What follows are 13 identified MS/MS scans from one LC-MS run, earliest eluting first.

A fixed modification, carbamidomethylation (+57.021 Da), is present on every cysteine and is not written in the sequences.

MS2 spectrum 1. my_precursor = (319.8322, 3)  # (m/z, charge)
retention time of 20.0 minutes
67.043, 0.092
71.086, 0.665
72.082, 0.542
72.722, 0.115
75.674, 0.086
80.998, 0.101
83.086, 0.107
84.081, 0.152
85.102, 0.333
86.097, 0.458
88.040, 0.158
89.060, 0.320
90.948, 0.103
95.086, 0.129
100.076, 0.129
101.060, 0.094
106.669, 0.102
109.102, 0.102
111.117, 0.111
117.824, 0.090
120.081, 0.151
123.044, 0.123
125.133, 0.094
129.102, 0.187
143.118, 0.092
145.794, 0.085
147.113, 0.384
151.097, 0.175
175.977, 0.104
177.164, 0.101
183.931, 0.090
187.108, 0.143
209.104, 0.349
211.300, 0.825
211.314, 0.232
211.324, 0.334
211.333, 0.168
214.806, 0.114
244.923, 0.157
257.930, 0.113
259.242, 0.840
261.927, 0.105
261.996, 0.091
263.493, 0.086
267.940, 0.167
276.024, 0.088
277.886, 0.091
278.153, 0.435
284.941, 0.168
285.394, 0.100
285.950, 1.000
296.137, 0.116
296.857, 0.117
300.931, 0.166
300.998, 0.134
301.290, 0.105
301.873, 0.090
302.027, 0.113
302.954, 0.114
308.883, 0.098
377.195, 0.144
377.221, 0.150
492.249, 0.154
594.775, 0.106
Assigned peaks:
147.113	y1 +K
278.153	y2 +M
377.221	y3 +V
492.249	y4 +D
209.104	b2 +AH
296.137	b3 +S
129.102	y1-H2O
377.195	b4-H2O
72.082	immonium V
84.081	immonium K-NH3
88.040	immonium D
Ranking:
#1 AHSVADVMK | 99%
Mods: none | Chemical formula: C40H68N12O13S | Bond coverage: 6 of 8

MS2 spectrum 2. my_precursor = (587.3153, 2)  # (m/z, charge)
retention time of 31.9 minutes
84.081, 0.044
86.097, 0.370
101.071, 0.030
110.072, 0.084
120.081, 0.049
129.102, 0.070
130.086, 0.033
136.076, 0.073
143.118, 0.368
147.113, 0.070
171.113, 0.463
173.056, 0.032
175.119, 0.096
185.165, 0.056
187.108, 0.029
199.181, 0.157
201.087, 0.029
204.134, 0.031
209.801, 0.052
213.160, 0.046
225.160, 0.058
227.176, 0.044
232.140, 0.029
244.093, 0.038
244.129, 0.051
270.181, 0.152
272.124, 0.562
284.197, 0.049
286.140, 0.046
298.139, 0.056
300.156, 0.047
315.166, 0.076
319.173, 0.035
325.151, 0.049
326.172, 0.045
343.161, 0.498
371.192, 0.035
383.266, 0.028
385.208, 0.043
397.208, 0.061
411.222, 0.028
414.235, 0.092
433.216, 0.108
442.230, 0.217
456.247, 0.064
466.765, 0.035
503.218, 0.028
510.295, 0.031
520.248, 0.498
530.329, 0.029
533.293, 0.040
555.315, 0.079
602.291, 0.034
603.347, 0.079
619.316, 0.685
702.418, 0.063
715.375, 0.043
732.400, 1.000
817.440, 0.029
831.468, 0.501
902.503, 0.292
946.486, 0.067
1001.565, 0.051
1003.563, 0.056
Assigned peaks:
175.119	y1 +R
232.140	y2 +G
319.173	y3 +S
433.216	y4 +N
520.248	y5 +S
619.316	y6 +V
732.400	y7 +L
831.468	y8 +V
902.503	y9 +A
1001.565	y10 +V
173.056	b2 +GD
272.124	b3 +V
343.161	b4 +A
442.230	b5 +V
555.315	b6 +L
503.218	y5-NH3
602.291	y6-NH3
715.375	y7-NH3
325.151	b4-H2O
244.129	a3
315.166	a4
414.235	a5
143.118	int(VA-CO)
171.113	int(VA)
185.165	int(VL-CO)
187.108	int(VS)
213.160	int(VL)
270.181	int(VAV)
284.197	int(AVL)
286.140	int(DVA)
383.266	int(VAVL)
385.208	int(DVAV)
86.097	immonium L/I
Ranking:
#1 GDVAVLVSNSGR | 99%
Mods: none | Chemical formula: C48H84N16O18 | Bond coverage: 10 of 11

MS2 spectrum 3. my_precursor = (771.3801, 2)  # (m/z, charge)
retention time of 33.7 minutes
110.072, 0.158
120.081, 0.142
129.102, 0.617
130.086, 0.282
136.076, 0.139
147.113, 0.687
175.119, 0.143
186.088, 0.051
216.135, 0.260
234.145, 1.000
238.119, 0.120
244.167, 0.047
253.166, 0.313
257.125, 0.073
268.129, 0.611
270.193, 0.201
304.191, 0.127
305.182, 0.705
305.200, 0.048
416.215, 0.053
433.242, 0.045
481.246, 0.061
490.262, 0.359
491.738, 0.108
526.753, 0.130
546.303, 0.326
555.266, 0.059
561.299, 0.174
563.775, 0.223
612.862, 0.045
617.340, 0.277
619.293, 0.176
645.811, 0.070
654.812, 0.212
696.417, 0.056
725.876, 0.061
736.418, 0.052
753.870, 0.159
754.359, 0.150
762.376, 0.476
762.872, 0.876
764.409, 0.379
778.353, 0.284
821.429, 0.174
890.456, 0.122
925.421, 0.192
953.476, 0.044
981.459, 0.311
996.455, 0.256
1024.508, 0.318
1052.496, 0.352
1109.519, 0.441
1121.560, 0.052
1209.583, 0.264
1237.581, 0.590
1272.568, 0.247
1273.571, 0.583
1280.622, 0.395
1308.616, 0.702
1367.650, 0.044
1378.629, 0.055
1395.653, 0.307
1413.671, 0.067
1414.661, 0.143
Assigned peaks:
147.113	y1 +K
234.145	y2 +S
305.182	y3 +A
433.242	y4 +Q
490.262	y5 +G
561.299	y6 +A
778.353	y8 +GC
925.421	y9 +F
996.455	y10 +A
1272.568	y12 +FE
270.193	b2 +LR
546.303	b4 +FE
617.340	b5 +A
764.409	b6 +F
821.429	b7 +G
981.459	b8 +C
1052.496	b9 +A
526.753	b9++
1109.519	b10 +G
555.266	b10++
1237.581	b11 +Q
619.293	b11++
1308.616	b12 +A
654.812	b12++
1395.653	b13 +S
129.102	y1-H2O
130.086	y1-NH3
216.135	y2-H2O
416.215	y4-NH3
253.166	b2-NH3
645.811	b12-H2O++
1378.629	b13-NH3
736.418	a6
1024.508	a9
1209.583	a11
1280.622	a12
1367.650	a13
762.376	p-H2O++
762.872	p-NH3++
186.088	int(GQ)
257.125	int(AGQ)
120.081	immonium F
Ranking:
#1 LRFEAFGCAGQASK | 99%
Mods: only the fixed ones | Chemical formula: C67H104N20O20S | Bond coverage: 11 of 13

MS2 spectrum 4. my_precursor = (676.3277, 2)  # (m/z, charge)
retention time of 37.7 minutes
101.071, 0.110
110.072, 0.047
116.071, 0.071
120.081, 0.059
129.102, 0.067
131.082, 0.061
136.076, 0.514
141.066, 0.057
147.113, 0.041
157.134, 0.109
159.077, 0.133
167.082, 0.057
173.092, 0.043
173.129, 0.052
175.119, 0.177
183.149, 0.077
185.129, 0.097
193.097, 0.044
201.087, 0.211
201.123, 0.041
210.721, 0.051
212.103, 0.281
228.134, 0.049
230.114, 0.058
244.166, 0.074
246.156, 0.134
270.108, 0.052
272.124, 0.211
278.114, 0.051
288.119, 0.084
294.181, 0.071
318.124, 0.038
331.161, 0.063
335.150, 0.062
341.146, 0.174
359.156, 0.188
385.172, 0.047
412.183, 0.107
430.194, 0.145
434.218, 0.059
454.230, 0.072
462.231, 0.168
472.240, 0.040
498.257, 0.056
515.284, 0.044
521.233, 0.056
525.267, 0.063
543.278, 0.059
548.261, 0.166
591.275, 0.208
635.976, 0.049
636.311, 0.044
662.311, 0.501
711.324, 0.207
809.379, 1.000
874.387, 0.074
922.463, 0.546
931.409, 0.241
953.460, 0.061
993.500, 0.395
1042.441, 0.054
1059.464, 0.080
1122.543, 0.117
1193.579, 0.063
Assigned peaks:
175.119	y1 +R
246.156	y2 +A
462.231	y4 +SE
591.275	y5 +E
662.311	y6 +A
809.379	y7 +F
922.463	y8 +L
993.500	y9 +A
1122.543	y10 +E
1193.579	y11 +A
159.077	b2 +AS
230.114	b3 +A
359.156	b4 +E
430.194	b5 +A
543.278	b6 +L
141.066	b2-H2O
212.103	b3-H2O
341.146	b4-H2O
412.183	b5-H2O
525.267	b6-H2O
131.082	a2
331.161	a4
515.284	a6
173.092	int(AE-CO)
201.087	int(AE)
270.108	int(SAE-H2O)
272.124	int(AEA)
288.119	int(SAE)
120.081	immonium F
Ranking:
#1 ASAEALFAESEAR | 99%
Mods: none | Chemical formula: C57H90N16O22 | Bond coverage: 10 of 12
Another precursor seems to contribute: LAGVDHM[Oxidation]HTGTAVGKLEGDPLTVQGYYNVCR, 5+, precursor 675.73. Ions: b2 185.129, y2 335.150, y3 434.218, y4 548.261, y5 711.324, y6 874.387, y7 931.409, y8 1059.464

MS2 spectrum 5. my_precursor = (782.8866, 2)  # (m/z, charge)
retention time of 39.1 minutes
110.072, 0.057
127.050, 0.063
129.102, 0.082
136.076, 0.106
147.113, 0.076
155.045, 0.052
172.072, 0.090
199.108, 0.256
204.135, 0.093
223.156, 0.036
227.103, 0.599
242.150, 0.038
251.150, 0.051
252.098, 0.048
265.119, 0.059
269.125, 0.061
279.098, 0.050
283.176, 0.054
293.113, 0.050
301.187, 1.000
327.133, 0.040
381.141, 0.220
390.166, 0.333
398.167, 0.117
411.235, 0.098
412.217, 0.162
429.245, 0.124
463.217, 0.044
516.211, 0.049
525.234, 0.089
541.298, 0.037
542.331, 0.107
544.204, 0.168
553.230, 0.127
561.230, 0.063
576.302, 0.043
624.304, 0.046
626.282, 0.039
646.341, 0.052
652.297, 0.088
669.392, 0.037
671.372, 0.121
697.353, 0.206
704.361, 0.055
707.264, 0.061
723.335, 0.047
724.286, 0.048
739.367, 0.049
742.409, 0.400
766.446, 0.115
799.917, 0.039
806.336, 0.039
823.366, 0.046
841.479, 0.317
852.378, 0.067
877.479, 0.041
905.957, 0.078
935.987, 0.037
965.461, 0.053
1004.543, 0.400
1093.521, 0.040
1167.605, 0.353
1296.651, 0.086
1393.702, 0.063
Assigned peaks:
147.113	y1 +K
204.135	y2 +G
301.187	y3 +P
429.245	y4 +Q
542.331	y5 +I
671.372	y6 +E
742.409	y7 +A
841.479	y8 +V
1004.543	y9 +Y
1167.605	y10 +Y
1296.651	y11 +E
1393.702	y12 +P
697.353	y12++
172.072	b2 +GN
269.125	b3 +P
398.167	b4 +E
561.230	b5 +Y
823.366	b7 +YV
129.102	y1-H2O
283.176	y3-H2O
411.235	y4-H2O
412.217	y4-NH3
155.045	b2-NH3
252.098	b3-NH3
381.141	b4-NH3
544.204	b5-NH3
707.264	b6-NH3
806.336	b7-NH3
199.108	int(PE-CO)
227.103	int(PE)
242.150	int(IQ)
265.119	int(EY-CO)
293.113	int(EY)
327.133	int(YY)
390.166	int(PEY)
463.217	int(YVAE)
553.230	int(PEYY)
652.297	int(PEYYV)
723.335	int(PEYYVA)
136.076	immonium Y
Ranking:
#1 GNPEYYVAEIQPGK | 99%
Mods: none | Chemical formula: C71H105N17O23 | Bond coverage: 12 of 13

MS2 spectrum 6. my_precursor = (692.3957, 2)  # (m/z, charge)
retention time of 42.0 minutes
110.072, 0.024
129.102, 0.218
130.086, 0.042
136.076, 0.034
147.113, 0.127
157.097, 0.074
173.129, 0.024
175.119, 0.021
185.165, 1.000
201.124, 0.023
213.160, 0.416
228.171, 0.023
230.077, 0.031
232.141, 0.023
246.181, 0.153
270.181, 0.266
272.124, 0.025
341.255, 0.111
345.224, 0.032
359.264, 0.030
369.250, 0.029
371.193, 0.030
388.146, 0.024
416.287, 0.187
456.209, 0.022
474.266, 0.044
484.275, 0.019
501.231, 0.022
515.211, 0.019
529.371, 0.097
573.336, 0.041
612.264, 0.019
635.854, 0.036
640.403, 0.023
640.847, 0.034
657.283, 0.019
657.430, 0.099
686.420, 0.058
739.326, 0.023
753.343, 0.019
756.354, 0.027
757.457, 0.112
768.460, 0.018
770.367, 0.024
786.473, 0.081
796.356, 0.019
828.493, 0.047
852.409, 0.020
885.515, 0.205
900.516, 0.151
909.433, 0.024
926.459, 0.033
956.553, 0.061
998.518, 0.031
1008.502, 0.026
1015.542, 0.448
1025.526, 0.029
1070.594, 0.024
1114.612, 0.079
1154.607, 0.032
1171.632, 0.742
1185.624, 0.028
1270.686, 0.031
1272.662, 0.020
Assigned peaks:
147.113	y1 +K
246.181	y2 +V
359.264	y3 +I
416.287	y4 +G
529.371	y5 +L
657.430	y6 +Q
786.473	y7 +E
900.516	y8 +N
1015.542	y9 +D
1114.612	y10 +V
1171.632	y11 +G
635.854	y12++ +V
213.160	b2 +LV
270.181	b3 +G
369.250	b4 +V
484.275	b5 +D
1025.526	b10
129.102	y1-H2O
130.086	y1-NH3
228.171	y2-H2O
341.255	y3-H2O
640.403	y6-NH3
768.460	y7-H2O
998.518	y9-NH3
1154.607	y11-NH3
1008.502	b10-NH3
185.165	a2
157.097	int(VG)
230.077	int(DN)
272.124	int(GVD)
371.193	int(EQL)
Ranking:
#1 LVGVDNEQLGIVK | 99%
Mods: none | Chemical formula: C61H106N16O20 | Bond coverage: 12 of 12

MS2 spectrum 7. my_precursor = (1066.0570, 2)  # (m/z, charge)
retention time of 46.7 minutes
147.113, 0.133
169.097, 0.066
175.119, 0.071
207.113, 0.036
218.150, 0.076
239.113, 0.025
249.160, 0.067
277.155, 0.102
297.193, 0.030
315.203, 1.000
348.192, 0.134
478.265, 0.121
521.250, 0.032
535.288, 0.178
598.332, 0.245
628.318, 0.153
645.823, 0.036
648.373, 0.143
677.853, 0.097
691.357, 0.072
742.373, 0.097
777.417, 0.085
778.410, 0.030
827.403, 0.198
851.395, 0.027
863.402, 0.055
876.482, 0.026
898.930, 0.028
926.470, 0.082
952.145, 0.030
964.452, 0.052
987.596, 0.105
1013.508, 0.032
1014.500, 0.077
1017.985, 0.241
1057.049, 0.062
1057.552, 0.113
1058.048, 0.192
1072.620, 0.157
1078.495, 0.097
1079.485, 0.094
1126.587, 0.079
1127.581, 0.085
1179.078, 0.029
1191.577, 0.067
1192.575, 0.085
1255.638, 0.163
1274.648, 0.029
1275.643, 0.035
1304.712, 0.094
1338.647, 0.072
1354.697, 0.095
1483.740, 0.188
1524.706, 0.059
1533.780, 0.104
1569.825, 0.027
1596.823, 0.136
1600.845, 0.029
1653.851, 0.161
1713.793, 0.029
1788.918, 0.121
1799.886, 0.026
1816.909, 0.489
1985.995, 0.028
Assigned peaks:
147.113	y1 +K
218.150	y2 +A
315.203	y3 +P
478.265	y4 +Y
535.288	y5 +G
648.373	y6 +L
777.417	y7 +E
876.482	y8 +V
1304.712	y12
1533.780	y15 +GGD
598.332	b5
827.403	b8 +GGD
926.470	b9 +V
1013.508	b10 +S
1126.587	b11 +L
1255.638	b12 +E
628.318	b12++
1354.697	b13 +V
677.853	b13++
1483.740	b14 +E
742.373	b14++
1596.823	b15 +L
1653.851	b16 +G
1816.909	b17 +Y
297.193	y3-H2O
1799.886	b17-NH3
1788.918	a17
1057.049	p-H2O++
1057.552	p-NH3++
169.097	int(PA)
1058.048	p-NH3++ M+1
1127.581	b11 M+1
Ranking:
#1 NIRVDGGDVSLEVELGYPAK | 99%
Mods: none | Chemical formula: C93H151N25O32 | Bond coverage: 13 of 19

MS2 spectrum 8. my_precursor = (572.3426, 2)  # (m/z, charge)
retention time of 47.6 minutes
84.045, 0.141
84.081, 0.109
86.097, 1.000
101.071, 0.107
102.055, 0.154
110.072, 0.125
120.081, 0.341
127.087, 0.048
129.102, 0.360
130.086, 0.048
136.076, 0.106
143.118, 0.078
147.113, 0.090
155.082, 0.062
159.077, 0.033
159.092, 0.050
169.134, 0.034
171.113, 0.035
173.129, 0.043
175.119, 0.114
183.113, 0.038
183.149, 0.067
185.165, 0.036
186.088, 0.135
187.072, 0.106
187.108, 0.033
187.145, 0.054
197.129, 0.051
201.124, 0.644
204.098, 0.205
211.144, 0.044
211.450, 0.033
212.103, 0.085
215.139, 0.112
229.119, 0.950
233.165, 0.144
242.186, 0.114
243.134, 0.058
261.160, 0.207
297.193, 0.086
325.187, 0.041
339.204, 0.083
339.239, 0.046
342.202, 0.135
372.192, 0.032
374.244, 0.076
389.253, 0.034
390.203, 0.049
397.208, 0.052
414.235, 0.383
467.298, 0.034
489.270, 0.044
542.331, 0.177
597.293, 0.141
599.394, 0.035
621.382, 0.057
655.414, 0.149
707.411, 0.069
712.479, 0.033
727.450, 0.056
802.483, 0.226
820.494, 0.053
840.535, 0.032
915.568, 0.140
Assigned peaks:
204.098	y2 +QG
414.235	y4 +PI
542.331	y5 +K
655.414	y6 +L
802.483	y7 +F
915.568	y8 +I
229.119	b2 +VE
342.202	b3 +I
489.270	b4 +F
186.088	y2-H2O
187.072	y2-NH3
397.208	y4-NH3
201.124	a2
183.149	int(PI-CO)
211.144	int(PI)
215.139	int(EI-CO)
233.165	int(IF-CO)
242.186	int(LK)
243.134	int(EI)
261.160	int(IF)
339.204	int(PIQ)
339.239	int(LKP)
372.192	int(EIF-H2O)
374.244	int(IFL)
389.253	int(FLK)
390.203	int(EIF)
467.298	int(KPIQ)
84.045	immonium E-H2O
84.081	immonium K-NH3
86.097	immonium L/I
101.071	immonium Q
102.055	immonium E
120.081	immonium F
Ranking:
#1 VEIFLKPIQG | 99%
Mods: none | Chemical formula: C55H90N12O14 | Bond coverage: 6 of 9

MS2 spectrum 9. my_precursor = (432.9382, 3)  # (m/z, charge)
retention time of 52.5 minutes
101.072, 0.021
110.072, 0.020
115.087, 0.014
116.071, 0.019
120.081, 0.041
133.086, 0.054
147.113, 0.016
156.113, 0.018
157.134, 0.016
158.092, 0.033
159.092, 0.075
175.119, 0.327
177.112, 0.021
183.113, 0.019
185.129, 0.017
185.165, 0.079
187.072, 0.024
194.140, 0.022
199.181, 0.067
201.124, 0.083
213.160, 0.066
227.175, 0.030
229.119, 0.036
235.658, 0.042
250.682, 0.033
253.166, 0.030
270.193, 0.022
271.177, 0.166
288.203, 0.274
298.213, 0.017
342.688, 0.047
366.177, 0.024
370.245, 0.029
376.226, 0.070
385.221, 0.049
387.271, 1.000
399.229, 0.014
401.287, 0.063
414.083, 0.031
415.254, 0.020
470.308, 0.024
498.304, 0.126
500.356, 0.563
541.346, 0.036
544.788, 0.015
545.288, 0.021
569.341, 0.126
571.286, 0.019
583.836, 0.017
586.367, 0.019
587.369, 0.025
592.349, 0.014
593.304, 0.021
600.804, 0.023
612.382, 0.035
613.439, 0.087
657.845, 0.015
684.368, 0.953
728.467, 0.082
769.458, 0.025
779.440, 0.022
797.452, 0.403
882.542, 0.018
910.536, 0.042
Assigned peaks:
175.119	y1 +R
288.203	y2 +L
387.271	y3 +V
194.140	y3++
500.356	y4 +I
250.682	y4++
613.439	y5 +L
728.467	y6 +D
270.193	b2 +LR
385.221	b3 +D
498.304	b4 +L
569.341	b5 +A
684.368	b6 +D
342.688	b6++
797.452	b7 +L
399.229	b7++
910.536	b8 +I
158.092	y1-NH3
271.177	y2-NH3
370.245	y3-NH3
253.166	b2-NH3
779.440	b7-H2O
470.308	a4
541.346	a5
769.458	a7
882.542	a8
157.134	int(LA-CO)
185.129	int(LA)
185.165	int(IV-CO)
187.072	int(AD)
199.181	int(LI-CO)
201.124	int(DL-CO)
213.160	int(IV)
227.175	int(LI)
229.119	int(DL)
Ranking:
#1 LRDLADLIVLR | 99%
Mods: none | Chemical formula: C58H105N17O16 | Bond coverage: 9 of 10

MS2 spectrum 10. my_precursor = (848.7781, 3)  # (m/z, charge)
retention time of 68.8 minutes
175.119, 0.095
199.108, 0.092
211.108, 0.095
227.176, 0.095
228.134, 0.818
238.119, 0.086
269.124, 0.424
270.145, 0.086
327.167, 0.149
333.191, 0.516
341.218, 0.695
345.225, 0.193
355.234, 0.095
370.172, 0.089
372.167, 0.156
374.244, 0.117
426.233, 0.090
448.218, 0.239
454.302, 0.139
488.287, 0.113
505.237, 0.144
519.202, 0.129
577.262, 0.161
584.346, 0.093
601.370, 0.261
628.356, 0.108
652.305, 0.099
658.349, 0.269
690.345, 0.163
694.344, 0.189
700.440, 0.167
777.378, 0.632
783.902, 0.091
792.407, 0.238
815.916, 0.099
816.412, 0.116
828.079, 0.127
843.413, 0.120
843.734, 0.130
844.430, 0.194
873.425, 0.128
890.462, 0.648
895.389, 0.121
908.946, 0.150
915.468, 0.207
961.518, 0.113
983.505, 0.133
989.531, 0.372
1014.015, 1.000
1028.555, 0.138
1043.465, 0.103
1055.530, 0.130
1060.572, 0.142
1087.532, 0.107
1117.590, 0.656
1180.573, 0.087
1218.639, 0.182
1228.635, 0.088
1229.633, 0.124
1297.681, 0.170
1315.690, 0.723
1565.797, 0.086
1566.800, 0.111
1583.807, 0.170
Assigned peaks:
333.191	y2 +WK
448.218	y3 +D
577.262	y4 +E
690.345	y5 +L
777.378	y6 +S
890.462	y7 +L
989.531	y8 +V
1060.572	y9 +A
1117.590	y10 +G
1218.639	y11 +T
1315.690	y12 +P
658.349	y12++
1583.807	y15 +PGN
792.407	y15++
228.134	b2 +VQ
341.218	b3 +L
454.302	b4 +L
601.370	b5 +F
700.440	b6 +V
961.518	b8 +CT
1229.633	b11 +PGN
1297.681	y12-H2O
1565.797	y15-H2O
211.108	b2-NH3
584.346	b5-NH3
199.108	int(TP)
227.176	int(LL)
269.124	int(PGN)
327.167	int(PTGA)
355.234	int(QLL)
370.172	int(TPGN)
374.244	int(LLF)
426.233	int(PTGAV)
1566.800	y15-H2O M+1
Ranking:
#1 VQLLFVCTPGNPTGAVLSLEDWK | 99%
Mods: only the fixed ones | Chemical formula: C116H182N28O34S | Bond coverage: 17 of 22

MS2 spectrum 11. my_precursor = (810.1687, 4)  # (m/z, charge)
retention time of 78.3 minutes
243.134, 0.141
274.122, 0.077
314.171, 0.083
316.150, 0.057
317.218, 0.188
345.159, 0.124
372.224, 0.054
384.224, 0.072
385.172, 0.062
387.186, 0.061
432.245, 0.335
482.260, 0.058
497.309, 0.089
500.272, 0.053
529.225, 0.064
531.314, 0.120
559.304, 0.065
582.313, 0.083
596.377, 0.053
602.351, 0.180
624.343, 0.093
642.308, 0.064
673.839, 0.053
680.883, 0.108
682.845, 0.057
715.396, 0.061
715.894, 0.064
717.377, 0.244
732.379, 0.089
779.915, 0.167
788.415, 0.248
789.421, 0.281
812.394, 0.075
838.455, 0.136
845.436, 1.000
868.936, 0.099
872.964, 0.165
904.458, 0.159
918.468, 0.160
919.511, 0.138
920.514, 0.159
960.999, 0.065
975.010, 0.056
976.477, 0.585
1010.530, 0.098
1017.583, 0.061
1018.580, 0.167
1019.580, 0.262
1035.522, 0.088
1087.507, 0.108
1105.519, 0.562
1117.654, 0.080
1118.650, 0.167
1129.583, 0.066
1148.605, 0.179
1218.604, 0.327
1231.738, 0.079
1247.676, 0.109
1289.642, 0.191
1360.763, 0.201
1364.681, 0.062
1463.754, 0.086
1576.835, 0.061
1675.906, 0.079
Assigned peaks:
317.218	y3 +IGK
432.245	y4 +D
531.314	y5 +V
602.351	y6 +A
717.377	y7 +D
788.415	y8 +A
845.436	y9 +G
976.477	y10 +M
1105.519	y11 +E
1218.604	y12 +I
1289.642	y13 +A
384.224	b5
497.309	b6 +I
596.377	b7 +V
1247.676	b14
624.343	b14++
1360.763	b15 +I
680.883	b15++
1576.835	b17 +SE
1675.906	b18 +V
838.455	b18++
918.468	b19++ +C
975.010	b20++ +L
1010.530	b21++ +A
1087.507	y11-H2O
715.396	b16-H2O++
779.915	b17-H2O++
243.134	int(IE)
274.122	int(CL)
314.171	int(AIE)
316.150	int(SEV)
345.159	int(CLA)
715.894	b16-H2O++ M+1
Ranking:
#1 VIGGGIVGTHAGDLISEVCLAIEMGADAVDIGK | 99%
Mods: only the fixed ones | Chemical formula: C139H233N37O47S2 | Bond coverage: 19 of 32

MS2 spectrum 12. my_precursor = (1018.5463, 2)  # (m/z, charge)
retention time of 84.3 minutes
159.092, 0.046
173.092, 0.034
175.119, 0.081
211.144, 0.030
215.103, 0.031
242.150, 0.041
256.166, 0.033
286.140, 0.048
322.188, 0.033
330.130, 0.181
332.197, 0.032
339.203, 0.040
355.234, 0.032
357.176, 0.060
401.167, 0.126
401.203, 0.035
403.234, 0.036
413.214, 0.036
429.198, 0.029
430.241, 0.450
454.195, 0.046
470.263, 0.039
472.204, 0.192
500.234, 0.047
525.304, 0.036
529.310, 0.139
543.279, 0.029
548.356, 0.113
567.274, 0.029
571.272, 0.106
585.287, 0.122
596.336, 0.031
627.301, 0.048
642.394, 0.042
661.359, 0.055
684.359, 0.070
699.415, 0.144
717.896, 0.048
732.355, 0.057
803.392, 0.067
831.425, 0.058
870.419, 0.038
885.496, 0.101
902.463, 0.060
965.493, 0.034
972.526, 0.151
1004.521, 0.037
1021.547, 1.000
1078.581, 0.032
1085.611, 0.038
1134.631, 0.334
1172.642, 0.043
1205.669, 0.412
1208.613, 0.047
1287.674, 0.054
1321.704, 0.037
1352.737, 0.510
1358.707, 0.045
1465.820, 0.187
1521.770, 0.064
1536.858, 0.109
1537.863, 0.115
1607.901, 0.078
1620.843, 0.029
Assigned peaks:
175.119	y1 +R
322.188	y2 +F
548.356	y4 +LL
1021.547	y8
1134.631	y9 +L
1205.669	y10 +A
1352.737	y11 +F
1465.820	y12 +L
1536.858	y13 +A
1607.901	y14 +A
215.103	b2 +VD
330.130	b3 +D
429.198	b4 +V
500.234	b5 +A
571.272	b6 +A
684.359	b7 +L
831.425	b8 +F
902.463	b9 +A
1004.521	y8-NH3
401.203	a4
543.279	a6
211.144	int(LP)
242.150	int(VAA)
256.166	int(AAL)
286.140	int(DVA)
332.197	int(ALF)
355.234	int(VAAL)
357.176	int(DVAA)
401.167	int(DDVA)
403.234	int(AALF)
1537.863	y13 M+1
Ranking:
#1 VDDVAALFALPFNDLLFR | 99%
Mods: none | Chemical formula: C97H146N22O26 | Bond coverage: 12 of 17

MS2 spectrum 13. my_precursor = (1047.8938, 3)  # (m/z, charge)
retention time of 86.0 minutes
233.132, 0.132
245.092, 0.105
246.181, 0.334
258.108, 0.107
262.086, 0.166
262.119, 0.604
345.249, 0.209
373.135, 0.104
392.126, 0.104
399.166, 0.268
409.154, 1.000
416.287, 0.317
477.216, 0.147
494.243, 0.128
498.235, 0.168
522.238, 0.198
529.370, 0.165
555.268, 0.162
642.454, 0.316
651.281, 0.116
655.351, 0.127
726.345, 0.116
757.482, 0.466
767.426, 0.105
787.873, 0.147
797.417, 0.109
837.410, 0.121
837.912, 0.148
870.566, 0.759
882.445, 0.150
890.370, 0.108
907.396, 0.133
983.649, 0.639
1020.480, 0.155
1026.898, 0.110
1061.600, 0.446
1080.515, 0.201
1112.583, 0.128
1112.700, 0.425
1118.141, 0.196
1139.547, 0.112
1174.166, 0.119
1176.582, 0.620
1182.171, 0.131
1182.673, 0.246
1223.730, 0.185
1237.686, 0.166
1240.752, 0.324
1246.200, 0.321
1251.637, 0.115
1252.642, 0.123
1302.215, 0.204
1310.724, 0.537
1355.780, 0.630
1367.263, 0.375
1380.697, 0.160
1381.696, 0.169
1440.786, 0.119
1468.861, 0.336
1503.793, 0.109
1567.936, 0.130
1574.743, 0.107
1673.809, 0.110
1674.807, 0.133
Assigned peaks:
246.181	y2 +VK
345.249	y3 +V
416.287	y4 +A
529.370	y5 +L
642.454	y6 +L
757.482	y7 +D
870.566	y8 +L
983.649	y9 +I
1112.700	y10 +E
1240.752	y11 +Q
1355.780	y12 +D
1468.861	y13 +L
1567.936	y14 +V
1061.600	y18++
1118.141	y19++ +I
1182.171	y20++ +Q
1246.200	y21++ +Q
1310.724	y22++ +E
1367.263	y23++ +I
1440.786	y24++ +M[Oxidation]
262.119	b2 +FN
409.154	b3 +M[Oxidation]
522.238	b4 +I
651.281	b5 +E
907.396	b7 +QQ
1020.480	b8 +I
1176.582	b9 +R
1574.743	b12 +PWD
787.873	b12++
1673.809	b13 +V
837.410	b13++
1223.730	y11-NH3
1237.686	y21-NH3++
1302.215	y22-NH3++
245.092	b2-NH3
392.126	b3-NH3
890.370	b7-NH3
1112.583	b9-CH4SO
494.243	a4
258.108	int(EQ)
262.086	int(NM[Oxidation])
373.135	int(DQE)
399.166	int(PWD)
498.235	int(PWDV)
555.268	int(RPWD)
726.345	int(PWDVLD)
837.912	b13++ M+1
1182.673	y20++ M+1
1674.807	b13 M+1
Ranking:
#1 FNM[Oxidation]IEQQIRPWDVLDQEILDLLAVVK | 99%
Mods: oxidation on M3 | Chemical formula: C143H229N35O42S | Bond coverage: 21 of 25

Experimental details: The sample analysed here came from Cupriavidus necator H16. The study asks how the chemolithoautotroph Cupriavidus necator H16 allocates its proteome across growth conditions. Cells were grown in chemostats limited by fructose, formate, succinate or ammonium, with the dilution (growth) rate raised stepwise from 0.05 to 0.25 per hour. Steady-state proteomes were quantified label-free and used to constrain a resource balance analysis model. Sample details: strain: H16 (DSM 428); genome: GCA_000009285.2; material: whole cells; setting: chemostat steady state; medium: minimal medium, ammonium limitation (fructose carbon source); dilution rate: 0.25 per hour. Proteins were cut into peptides with trypsin. Mass spectrometer: Q Exactive HF. Fragmentation method: HCD.